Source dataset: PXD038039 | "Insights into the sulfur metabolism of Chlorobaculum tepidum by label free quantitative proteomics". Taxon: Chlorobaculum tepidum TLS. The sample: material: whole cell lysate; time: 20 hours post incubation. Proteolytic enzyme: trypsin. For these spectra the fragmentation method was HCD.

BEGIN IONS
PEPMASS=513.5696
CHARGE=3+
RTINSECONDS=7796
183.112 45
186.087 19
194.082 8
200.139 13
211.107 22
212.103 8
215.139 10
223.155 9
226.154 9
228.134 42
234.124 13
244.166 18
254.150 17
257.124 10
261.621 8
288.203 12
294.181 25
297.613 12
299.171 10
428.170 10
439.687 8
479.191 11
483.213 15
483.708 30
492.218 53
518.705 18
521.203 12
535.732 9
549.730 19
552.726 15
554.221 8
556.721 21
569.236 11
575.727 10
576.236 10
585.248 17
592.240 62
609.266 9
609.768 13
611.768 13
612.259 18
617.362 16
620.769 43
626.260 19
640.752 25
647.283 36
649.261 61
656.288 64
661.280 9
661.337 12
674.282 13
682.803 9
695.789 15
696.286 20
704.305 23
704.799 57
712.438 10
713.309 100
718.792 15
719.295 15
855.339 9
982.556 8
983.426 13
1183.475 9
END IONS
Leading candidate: no confident match
Neutral mass: 1537.687 Da